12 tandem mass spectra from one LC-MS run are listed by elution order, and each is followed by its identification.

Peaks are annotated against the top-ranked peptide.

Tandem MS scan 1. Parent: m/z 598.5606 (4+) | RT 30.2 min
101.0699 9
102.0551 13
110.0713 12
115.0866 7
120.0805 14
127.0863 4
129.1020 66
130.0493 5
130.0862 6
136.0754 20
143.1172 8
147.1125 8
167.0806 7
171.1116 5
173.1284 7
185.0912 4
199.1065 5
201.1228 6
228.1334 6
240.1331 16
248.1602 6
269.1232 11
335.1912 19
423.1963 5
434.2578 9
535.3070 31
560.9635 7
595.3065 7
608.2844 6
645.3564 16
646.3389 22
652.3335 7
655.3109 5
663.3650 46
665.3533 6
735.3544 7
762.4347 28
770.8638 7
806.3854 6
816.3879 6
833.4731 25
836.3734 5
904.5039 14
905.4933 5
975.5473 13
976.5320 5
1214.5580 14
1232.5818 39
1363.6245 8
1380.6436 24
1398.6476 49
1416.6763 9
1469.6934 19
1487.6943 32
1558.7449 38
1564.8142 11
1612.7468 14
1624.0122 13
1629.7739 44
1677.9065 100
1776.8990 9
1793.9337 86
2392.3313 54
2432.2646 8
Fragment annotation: 129.1020: y1-H2O | 1398.6476: b13-H2O | 663.3650: y6 | 1629.7739: b16 | 1232.5818: b11 | 1558.7449: b15 | 1487.6943: b14 | 535.3070: y5 | 762.4347: y7 | 833.4731: y8 | 646.3389: y6-NH3 | 136.0754: Y immonium | 335.1912: y3 | 1469.6934: b14-H2O | 240.1331: b2-H2O | 645.3564: y6-H2O | 1612.7468: b16-NH3 | 904.5039: y9 | 1214.5580: b11-H2O | 975.5473: y10 | 102.0551: a1 | 269.1232: internal PGN | 101.0699: Q immonium | 434.2578: y4 | 1416.6763: b13 | 147.1125: y1 | 143.1172: internal AV-CO | 770.8638: b15-H2O 2+ | 735.3544: b14-H2O 2+ | 167.0806: internal PS-H2O | 173.1284: internal TV-CO | 608.2844: b11-NH3 2+ | 201.1228: internal TV | 806.3854: b16-H2O 2+ | 130.0862: y1-NH3 | 248.1602: y2 | 228.1334: internal VQ | 836.3734: b7 | 655.3109: b6-H2O | 171.1116: internal AV | 185.0912: internal PS
Rank 1: EKTGQEYKPGNPSAAAVQTVSTK
ID confidence: 0.99
Backbone bonds with an ion: 12 of 22 | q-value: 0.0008 | Source protein: Bifunctional glutamate/proline--tRNA ligase (Eprs1, Q8CGC7) | Organism: Mus musculus

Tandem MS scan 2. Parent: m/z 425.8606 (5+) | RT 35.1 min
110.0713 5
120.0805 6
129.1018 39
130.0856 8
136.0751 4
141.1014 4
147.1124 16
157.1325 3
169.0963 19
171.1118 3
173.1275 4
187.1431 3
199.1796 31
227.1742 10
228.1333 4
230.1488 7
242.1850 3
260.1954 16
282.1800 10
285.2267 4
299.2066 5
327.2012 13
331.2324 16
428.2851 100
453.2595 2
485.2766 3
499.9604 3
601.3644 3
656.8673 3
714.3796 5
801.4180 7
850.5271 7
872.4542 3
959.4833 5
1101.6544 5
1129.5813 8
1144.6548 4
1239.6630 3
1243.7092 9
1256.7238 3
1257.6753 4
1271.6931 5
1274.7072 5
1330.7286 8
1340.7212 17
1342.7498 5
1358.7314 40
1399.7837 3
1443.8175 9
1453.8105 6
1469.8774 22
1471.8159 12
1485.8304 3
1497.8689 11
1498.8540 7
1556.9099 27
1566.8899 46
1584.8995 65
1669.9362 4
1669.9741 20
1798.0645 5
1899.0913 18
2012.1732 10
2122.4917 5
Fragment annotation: 428.2851: y4 | 1584.8995: b16 | 1566.8899: b16-H2O | 129.1018: y1-H2O | 199.1796: a2 | 1556.9099: a16 | 1469.8774: a15 | 169.0963: internal PA | 1899.0913: y19 | 147.1124: y1 | 331.2324: y3 | 260.1954: y2 | 1497.8689: b15 | 282.1800: internal LPA | 2012.1732: y20 | 227.1742: b2 | 130.0856: y1-NH3 | 230.1488: internal TK | 299.2066: internal KAV | 141.1014: internal PA-CO | 499.9604: b15 3+ | 242.1850: y2-H2O | 171.1118: internal AV
Rank 1: LITKAVSASKERGGVSLPALK
ID confidence: 0.99
Backbone bonds with an ion: 8 of 20 | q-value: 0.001

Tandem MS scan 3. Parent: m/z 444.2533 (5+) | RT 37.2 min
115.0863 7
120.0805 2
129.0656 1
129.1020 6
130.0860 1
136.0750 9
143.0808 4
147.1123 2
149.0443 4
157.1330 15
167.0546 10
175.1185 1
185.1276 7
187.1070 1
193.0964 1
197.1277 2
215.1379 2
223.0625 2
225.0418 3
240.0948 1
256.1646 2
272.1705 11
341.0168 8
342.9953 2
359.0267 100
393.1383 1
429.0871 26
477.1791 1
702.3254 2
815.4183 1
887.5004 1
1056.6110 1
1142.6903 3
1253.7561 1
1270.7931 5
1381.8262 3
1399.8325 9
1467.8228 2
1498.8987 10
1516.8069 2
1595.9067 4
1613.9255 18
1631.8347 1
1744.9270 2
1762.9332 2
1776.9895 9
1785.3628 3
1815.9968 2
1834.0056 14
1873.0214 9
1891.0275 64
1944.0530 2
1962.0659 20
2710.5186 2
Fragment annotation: 1891.0275: y17 | 1962.0659: y18 | 1613.9255: y14 | 157.1330: a2 | 1834.0056: y16 | 1498.8987: y13 | 1399.8325: y12 | 1873.0214: y17-H2O | 1776.9895: y15 | 136.0750: Y immonium | 185.1276: b2 | 115.0863: internal AA-CO | 129.1020: y1-H2O | 1270.7931: y11 | 143.0808: internal AA | 1595.9067: y14-H2O | 1142.6903: y10 | 1381.8262: y12-H2O | 1944.0530: y18-H2O | 147.1123: y1 | 1815.9968: y16-H2O | 256.1646: b3 | 130.0860: y1-NH3 | 393.1383: internal GGYD | 1253.7561: y11-NH3 | 129.0656: internal AG
Rank 1: ALAAGGYDVEKNNSRIKLGLK
ID confidence: 0.99
Backbone bonds with an ion: 11 of 20 | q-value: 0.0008

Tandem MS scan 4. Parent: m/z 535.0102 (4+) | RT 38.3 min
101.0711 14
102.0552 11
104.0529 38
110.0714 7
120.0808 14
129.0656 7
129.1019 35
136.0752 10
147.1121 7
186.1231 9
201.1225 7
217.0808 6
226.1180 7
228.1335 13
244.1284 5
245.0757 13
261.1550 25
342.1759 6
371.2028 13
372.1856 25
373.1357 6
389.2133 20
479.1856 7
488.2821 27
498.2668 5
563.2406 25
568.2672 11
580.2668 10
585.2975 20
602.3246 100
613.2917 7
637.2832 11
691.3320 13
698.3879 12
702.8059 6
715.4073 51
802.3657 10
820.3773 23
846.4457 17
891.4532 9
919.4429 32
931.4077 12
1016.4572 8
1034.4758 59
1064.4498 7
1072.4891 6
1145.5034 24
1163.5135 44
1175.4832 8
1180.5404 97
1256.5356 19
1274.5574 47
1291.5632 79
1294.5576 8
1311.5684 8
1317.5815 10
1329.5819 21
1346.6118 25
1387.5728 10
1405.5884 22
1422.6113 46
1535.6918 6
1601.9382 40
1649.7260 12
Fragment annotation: 602.3246: y5 | 1291.5632: b11 | 1034.4758: b9 | 715.4073: y6 | 1274.5574: b11-NH3 | 1422.6113: b12 | 1163.5135: b10 | 104.0529: M immonium | 129.1019: y1-H2O | 919.4429: b8 | 488.2821: y4 | 563.2406: b5 | 372.1856: y3-NH3 | 261.1550: y2 | 1145.5034: b10-H2O | 820.3773: b7 | 1405.5884: b12-NH3 | 585.2975: y5-NH3 | 389.2133: y3 | 846.4457: y7 | 101.0711: Q immonium | 245.0757: internal DE | 371.2028: y3-H2O | 228.1335: internal LN | 691.3320: b6 | 698.3879: y6-NH3 | 1649.7260: b14 | 637.2832: b11-H2O 2+ | 102.0552: E immonium | 802.3657: b7-H2O | 891.4532: a8 | 1016.4572: b9-H2O | 147.1121: y1 | 373.1357: internal DEQ | 217.0808: internal DE-CO | 342.1759: internal NVQ | 702.8059: b12-H2O 2+ | 1535.6918: b13 | 244.1284: y2-NH3
Rank 1: GRMSMKEVDEQMLNVQNK
ID confidence: 0.99
Backbone bonds with an ion: 13 of 17 | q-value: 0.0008

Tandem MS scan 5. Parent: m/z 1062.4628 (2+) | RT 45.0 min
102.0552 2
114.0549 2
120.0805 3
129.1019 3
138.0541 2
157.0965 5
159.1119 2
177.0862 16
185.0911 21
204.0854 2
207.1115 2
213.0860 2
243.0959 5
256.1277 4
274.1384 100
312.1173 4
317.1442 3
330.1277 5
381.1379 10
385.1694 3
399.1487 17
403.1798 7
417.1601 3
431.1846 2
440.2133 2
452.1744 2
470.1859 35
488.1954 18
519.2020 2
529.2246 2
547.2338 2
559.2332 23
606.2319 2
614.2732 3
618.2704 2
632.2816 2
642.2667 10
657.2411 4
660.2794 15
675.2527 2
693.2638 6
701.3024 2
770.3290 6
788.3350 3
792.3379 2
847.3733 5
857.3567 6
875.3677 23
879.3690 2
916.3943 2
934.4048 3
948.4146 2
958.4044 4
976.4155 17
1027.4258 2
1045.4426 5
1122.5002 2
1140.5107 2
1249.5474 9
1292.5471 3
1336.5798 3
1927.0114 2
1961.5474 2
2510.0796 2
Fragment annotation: 274.1384: y3 | 470.1859: b5-H2O | 875.3677: b9 | 559.2332: b6 | 185.0911: internal SP | 488.1954: b5 | 399.1487: b4-H2O | 177.0862: y2 | 660.2794: b7 | 642.2667: b7-H2O | 1249.5474: y14 | 403.1798: y4 | 857.3567: b9-H2O | 770.3290: b8-H2O | 330.1277: b3 | 243.0959: b2 | 157.0965: internal SP-CO | 847.3733: a9 | 312.1173: b3-H2O | 256.1277: y3-H2O | 417.1601: b4 | 317.1442: internal TQS | 788.3350: b8 | 1336.5798: y15 | 385.1694: y4-H2O | 618.2704: y7 | 632.2816: a7 | 792.3379: y9 | 102.0552: E immonium | 879.3690: y10 | 1140.5107: b12-H2O | 114.0549: b1
Rank 1: [+42.0106]-AESSAATQSPSVSSSSSGAEPSA
ID confidence: 0.99
Backbone bonds with an ion: 15 of 22 | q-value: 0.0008 | Source protein: Reticulon-3 (Rtn3, Q9ES97) | Organism: Mus musculus

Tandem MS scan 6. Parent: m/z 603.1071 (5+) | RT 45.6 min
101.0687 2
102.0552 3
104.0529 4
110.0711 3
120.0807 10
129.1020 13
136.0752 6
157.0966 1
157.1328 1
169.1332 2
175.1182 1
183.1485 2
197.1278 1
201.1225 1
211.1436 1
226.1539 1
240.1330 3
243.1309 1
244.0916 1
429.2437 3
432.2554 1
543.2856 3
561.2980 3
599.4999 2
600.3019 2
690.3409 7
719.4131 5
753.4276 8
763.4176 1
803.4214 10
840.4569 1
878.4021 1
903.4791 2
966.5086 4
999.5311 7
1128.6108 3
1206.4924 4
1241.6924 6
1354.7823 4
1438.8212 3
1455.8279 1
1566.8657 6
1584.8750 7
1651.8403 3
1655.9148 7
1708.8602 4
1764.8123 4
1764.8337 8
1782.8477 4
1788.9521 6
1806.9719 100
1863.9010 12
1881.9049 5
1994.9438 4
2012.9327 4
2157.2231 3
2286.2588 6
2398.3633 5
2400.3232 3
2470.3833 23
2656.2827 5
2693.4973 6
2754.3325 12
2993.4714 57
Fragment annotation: 2754.3325: y22 | 1863.9010: b15-H2O | 803.4214: y6 | 1764.8337: b14-H2O | 690.3409: y5 | 999.5311: y8 | 136.0752: Y immonium | 1881.9049: b15 | 1994.9438: b16-H2O | 1782.8477: b14 | 104.0529: M immonium | 2012.9327: b16 | 110.0711: H immonium | 561.2980: y4 | 102.0552: a1 | 543.2856: b4 | 240.1330: b2-H2O | 599.4999: p-H2O 5+ | 175.1182: y1 | 432.2554: y3
Rank 1: EKVWAHYEERPVEEVMPVLEEKER
ID confidence: 0.90
Backbone bonds with an ion: 10 of 23 | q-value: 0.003 | Source protein: Staphylococcal nuclease domain-containing protein 1 (Snd1, Q78PY7) | Organism: Mus musculus

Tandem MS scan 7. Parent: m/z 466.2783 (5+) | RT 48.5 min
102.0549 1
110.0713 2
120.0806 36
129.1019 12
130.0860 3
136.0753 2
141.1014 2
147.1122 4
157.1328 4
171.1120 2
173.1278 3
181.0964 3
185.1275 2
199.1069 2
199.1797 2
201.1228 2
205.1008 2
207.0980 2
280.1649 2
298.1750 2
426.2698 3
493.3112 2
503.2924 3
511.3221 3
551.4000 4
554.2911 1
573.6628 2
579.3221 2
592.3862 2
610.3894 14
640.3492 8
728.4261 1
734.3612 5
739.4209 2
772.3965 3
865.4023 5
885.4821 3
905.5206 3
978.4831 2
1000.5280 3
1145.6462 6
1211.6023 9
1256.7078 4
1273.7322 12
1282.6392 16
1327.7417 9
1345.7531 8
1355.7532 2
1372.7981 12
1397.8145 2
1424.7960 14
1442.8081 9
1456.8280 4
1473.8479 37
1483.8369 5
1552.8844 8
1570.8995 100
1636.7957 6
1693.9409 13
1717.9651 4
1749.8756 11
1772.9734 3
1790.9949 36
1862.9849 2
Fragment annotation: 1570.8995: y13 | 1473.8479: y12 | 120.0806: F immonium | 610.3894: b6 | 129.1019: y1-H2O | 1372.7981: y11 | 1273.7322: y10 | 1552.8844: y13-H2O | 1717.9651: y14 | 1456.8280: y12-NH3 | 157.1328: a2 | 147.1122: y1 | 1256.7078: y10-NH3 | 511.3221: b5 | 181.0964: internal PT-H2O | 426.2698: internal KPTV | 130.0860: y1-NH3 | 173.1278: internal TV-CO | 280.1649: internal PTV-H2O | 136.0753: Y immonium | 171.1120: internal PT-CO | 199.1069: internal PT | 201.1228: internal TV | 298.1750: internal PTV | 185.1275: b2 | 493.3112: b5-H2O | 728.4261: y12-H2O 2+
Rank 1: ALKPTVFPTVPRLLNRVYDK
ID confidence: 0.90
Backbone bonds with an ion: 8 of 19 | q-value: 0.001 | Source protein: Long-chain-fatty-acid--CoA ligase 5 (Acsl5, Q8JZR0) | Organism: Mus musculus

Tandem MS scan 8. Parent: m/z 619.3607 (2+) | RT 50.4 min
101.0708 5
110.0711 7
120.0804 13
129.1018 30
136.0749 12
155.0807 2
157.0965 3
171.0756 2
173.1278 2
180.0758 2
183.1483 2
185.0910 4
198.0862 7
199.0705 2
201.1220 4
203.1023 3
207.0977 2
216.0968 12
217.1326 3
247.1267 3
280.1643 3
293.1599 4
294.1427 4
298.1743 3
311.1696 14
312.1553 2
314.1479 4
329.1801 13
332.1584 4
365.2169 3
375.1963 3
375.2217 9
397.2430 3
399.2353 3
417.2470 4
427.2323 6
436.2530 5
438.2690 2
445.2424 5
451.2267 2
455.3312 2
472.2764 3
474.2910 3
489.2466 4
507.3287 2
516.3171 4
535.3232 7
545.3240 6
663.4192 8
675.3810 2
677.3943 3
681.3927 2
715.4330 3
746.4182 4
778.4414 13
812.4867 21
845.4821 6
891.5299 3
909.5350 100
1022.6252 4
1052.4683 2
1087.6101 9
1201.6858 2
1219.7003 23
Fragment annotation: 909.5350: y9 | 812.4867: y8 | 311.1696: b3-H2O | 329.1801: b3 | 216.0968: b2 | 375.2217: y3 | 198.0862: b2-H2O | 535.3232: internal PPGLAV | 545.3240: y5 | 845.4821: b9-H2O | 436.2530: internal PPGLA | 101.0708: a1 | 1022.6252: y10 | 201.1220: internal SL | 746.4182: b8-H2O | 365.2169: internal LPPG | 247.1267: y2 | 715.4330: y7 | 474.2910: y4 | 891.5299: y9-H2O | 298.1743: internal SLP | 280.1643: internal SLP-H2O | 438.2690: internal PGLAV | 173.1278: internal SL-CO | 199.0705: b2-NH3 | 312.1553: b3-NH3 | 155.0807: internal PG | 675.3810: b7-H2O
Rank 1: QSLPPGLAVKDL
ID confidence: 0.99
Backbone bonds with an ion: 8 of 11 | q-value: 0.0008 | Source protein: Large ribosomal subunit protein eL38 (Rpl38, Q9JJI8) | Organism: Mus musculus

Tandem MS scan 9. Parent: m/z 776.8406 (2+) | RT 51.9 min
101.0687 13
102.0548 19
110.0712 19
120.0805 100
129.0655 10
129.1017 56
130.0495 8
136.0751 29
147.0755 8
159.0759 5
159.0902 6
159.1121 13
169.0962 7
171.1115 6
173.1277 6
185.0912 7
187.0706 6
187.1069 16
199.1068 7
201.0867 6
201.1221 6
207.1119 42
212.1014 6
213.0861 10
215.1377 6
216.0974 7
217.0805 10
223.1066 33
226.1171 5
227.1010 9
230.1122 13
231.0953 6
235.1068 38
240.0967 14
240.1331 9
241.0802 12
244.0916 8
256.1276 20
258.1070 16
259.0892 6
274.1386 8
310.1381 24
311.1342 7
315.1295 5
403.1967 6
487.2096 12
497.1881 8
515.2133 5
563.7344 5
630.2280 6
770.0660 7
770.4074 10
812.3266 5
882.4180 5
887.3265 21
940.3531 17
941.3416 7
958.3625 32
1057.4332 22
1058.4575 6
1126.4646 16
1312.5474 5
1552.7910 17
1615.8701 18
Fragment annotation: 120.0805: F immonium | 207.1119: internal SF-CO | 235.1068: internal SF | 223.1066: y2 | 958.3625: b9 | 310.1381: y3 | 1057.4332: b10 | 887.3265: b8 | 256.1276: internal SVS-H2O | 102.0548: a1 | 940.3531: b9-H2O | 258.1070: b2 | 187.1069: internal VS | 1126.4646: b11-H2O | 240.0967: b2-H2O | 101.0687: Q immonium | 230.1122: a2 | 159.1121: internal VS-CO | 241.0802: b2-NH3 | 487.2096: a5 | 129.0655: internal AG | 274.1386: internal SVS | 497.1881: b5-H2O | 244.0916: internal DQ | 311.1342: b3-H2O | 941.3416: b9-NH3 | 169.0962: internal VS-H2O | 216.0974: internal DQ-CO | 231.0953: internal EE-CO | 187.0706: internal GE | 259.0892: internal EE | 171.1115: internal AV | 1312.5474: b13-H2O | 159.0759: internal GE-CO | 315.1295: internal DQA | 515.2133: b5
Rank 1: EQAGEEDQAVSVSFG
ID confidence: 0.99
Backbone bonds with an ion: 7 of 14 | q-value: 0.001 | Source protein: Uncharacterized protein (Q8C1P0) | Organism: Mus musculus

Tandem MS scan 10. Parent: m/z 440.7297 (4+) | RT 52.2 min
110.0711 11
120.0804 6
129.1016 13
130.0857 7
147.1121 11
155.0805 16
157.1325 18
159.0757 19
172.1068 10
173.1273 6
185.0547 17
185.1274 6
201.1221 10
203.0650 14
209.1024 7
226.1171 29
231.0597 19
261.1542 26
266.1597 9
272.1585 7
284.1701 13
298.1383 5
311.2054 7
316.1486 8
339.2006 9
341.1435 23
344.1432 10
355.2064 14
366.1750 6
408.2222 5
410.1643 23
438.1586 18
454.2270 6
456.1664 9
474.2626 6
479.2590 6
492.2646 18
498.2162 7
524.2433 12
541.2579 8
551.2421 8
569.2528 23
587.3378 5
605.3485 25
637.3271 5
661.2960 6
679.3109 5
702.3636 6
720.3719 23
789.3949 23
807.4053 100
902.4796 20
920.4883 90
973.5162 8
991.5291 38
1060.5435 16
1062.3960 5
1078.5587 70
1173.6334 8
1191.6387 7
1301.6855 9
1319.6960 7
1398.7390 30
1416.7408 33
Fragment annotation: 807.4053: y7 | 920.4883: y8 | 1078.5587: y10 | 991.5291: y9 | 1416.7408: y14 | 1398.7390: y14-H2O | 226.1171: internal PGA | 605.3485: y5 | 720.3719: y6 | 569.2528: b6 | 789.3949: y7-H2O | 902.4796: y8-H2O | 159.0757: internal SA | 231.0597: b2 | 492.2646: y4 | 157.1325: internal AL-CO | 155.0805: internal PG | 1060.5435: y10-H2O | 355.2064: y3 | 203.0650: a2 | 129.1016: y1-H2O | 284.1701: y2 | 147.1121: y1 | 110.0711: H immonium | 201.1221: internal LS | 344.1432: b3 | 1301.6855: y13-H2O | 266.1597: y2-H2O | 339.2006: internal LPGA | 316.1486: a3 | 1173.6334: y11-H2O | 973.5162: y9-H2O | 551.2421: b6-H2O | 541.2579: a6 | 1319.6960: y13 | 272.1585: internal ALS | 209.1024: internal HA | 130.0857: y1-NH3 | 498.2162: b5 | 1191.6387: y11 | 366.1750: internal DLH | 173.1273: internal LS-CO | 185.1274: internal AL | 702.3636: y6-H2O
Rank 1: DDLPGALSALSDLHAHK
ID confidence: 0.99
Backbone bonds with an ion: 15 of 16 | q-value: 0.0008

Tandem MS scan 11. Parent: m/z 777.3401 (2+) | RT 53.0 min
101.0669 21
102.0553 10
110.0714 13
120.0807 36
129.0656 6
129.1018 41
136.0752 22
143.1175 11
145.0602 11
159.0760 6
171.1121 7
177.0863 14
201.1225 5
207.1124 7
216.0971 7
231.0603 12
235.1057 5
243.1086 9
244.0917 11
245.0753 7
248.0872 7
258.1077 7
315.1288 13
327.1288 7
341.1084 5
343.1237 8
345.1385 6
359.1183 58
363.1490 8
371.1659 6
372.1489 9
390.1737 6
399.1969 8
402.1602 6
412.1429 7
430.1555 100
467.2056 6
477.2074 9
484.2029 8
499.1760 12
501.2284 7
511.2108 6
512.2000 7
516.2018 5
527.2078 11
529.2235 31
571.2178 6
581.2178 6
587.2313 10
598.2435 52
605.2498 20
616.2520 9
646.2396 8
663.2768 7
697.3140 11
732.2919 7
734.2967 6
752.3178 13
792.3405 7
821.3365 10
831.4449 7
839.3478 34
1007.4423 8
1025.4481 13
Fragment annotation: 430.1555: b4 | 359.1183: b3 | 598.2435: b6-H2O | 120.0807: F immonium | 839.3478: y9 | 529.2235: b5 | 605.2498: y7 | 177.0863: y2 | 1025.4481: y11 | 315.1288: internal DQA | 752.3178: y8 | 231.0603: b2 | 145.0602: internal GS | 244.0917: internal DQ | 143.1175: internal AV-CO | 697.3140: b7-H2O | 821.3365: y9-H2O | 102.0553: E immonium | 616.2520: b6 | 243.1086: internal GGQ | 372.1489: internal GGQE | 363.1490: y4 | 1007.4423: y11-H2O | 216.0971: y3-H2O | 171.1121: internal AV | 412.1429: b4-H2O | 258.1077: internal QE | 207.1124: internal SF-CO | 501.2284: a5 | 512.2000: b5-NH3 | 159.0760: y2-H2O | 345.1385: y4-H2O | 390.1737: internal FGGQ | 402.1602: a4 | 511.2108: b5-H2O | 341.1084: b3-H2O | 235.1057: internal SF
Rank 1: DDQAVSVSFGGQEGSA
ID confidence: 0.99
Backbone bonds with an ion: 10 of 15 | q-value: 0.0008 | Source protein: Alpha-defensin 21 (Defa21, Q8C1P2) | Organism: Mus musculus

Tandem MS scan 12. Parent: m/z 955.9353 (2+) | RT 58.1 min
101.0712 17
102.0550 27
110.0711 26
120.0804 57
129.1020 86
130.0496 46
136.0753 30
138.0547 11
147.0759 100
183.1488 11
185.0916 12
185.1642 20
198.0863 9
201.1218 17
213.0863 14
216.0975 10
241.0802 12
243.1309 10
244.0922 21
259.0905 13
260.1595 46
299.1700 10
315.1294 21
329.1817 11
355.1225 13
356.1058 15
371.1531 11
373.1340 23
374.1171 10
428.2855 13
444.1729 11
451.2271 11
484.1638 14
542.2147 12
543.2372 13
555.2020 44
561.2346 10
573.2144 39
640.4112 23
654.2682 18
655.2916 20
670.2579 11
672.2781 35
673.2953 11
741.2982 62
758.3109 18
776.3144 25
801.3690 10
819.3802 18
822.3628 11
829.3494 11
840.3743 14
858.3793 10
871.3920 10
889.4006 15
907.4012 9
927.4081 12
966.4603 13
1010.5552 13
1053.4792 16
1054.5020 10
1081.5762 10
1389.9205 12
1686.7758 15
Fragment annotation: 147.0759: y1 | 741.2982: b7-H2O | 120.0804: F immonium | 260.1595: y2 | 130.0496: y1-NH3 | 555.2020: b5-H2O | 573.2144: b5 | 672.2781: b6 | 102.0550: a1 | 373.1340: internal EDQ | 244.0922: internal DQ | 315.1294: internal DQA | 819.3802: y9 | 654.2682: b6-H2O | 101.0712: Q immonium | 1053.4792: y11 | 356.1058: b3-H2O | 484.1638: b4-H2O | 840.3743: b8-H2O | 355.1225: internal EDQ-H2O | 259.0905: b2 | 241.0802: b2-H2O | 927.4081: b9-H2O | 329.1817: internal GSAL | 444.1729: internal EDQA | 216.0975: internal GGT | 858.3793: b8 | 243.1309: y2-NH3 | 299.1700: internal QAV | 374.1171: b3 | 801.3690: y9-H2O | 198.0863: internal GGT-H2O
Rank 1: EEDQAVSVSFGGTEGSALQ
ID confidence: 0.99
Backbone bonds with an ion: 8 of 18 | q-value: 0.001

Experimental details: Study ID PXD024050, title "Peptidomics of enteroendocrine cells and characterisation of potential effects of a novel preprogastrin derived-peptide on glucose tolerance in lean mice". The material is from Mus musculus. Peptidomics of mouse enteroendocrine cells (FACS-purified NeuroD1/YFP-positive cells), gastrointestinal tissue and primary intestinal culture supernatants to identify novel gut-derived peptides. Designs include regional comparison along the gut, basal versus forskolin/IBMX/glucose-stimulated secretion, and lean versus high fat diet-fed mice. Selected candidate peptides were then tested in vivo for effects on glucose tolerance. Note that the peptides were measured with no protease digestion. The measurements were made on Q Exactive.